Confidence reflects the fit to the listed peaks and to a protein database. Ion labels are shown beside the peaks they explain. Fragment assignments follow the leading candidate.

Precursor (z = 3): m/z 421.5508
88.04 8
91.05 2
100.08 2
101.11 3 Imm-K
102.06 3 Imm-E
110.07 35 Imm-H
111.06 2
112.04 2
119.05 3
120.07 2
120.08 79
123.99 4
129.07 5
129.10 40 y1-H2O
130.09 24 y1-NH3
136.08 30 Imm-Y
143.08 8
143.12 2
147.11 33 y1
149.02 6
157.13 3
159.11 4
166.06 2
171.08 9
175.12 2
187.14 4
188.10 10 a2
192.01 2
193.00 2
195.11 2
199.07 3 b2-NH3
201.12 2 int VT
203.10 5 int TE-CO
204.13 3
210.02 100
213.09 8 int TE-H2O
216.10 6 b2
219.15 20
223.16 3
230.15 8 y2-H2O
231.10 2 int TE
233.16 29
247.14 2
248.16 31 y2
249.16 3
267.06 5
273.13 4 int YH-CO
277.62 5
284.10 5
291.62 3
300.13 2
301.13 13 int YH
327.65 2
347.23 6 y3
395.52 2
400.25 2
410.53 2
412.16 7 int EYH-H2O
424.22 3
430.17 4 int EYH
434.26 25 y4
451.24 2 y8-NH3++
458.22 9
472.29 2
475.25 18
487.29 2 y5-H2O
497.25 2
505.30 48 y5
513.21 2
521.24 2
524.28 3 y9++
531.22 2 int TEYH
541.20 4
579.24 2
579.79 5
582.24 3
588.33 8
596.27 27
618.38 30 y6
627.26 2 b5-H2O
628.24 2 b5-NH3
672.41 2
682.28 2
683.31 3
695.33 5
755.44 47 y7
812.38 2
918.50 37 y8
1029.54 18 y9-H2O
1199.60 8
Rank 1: NTEYHIASVTK [99%]
Modifications: none; Molecular formula: C55H87N15O19; Precursor error: +0.2 ppm; Intensity explained: 52%; Bond coverage: 9 of 10; Protein's organism: Flavobacterium johnsoniae

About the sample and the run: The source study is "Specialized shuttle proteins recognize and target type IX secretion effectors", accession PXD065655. Material from Flavobacterium johnsoniae was analysed. Recorded for this sample: strain: CJ1827 (streptomycin-resistant derivative of ATCC 17061); material: cell lysate; medium: Casitone Yeast Extract (CYE); extract: anti-GFP co-immunoprecipitation after DSSO cross-linking. The proteins had been digested by trypsin. MS used: Q Exactive Plus. Multiply charged fragments may be listed at their singly charged m/z, since the data were charge-deconvoluted.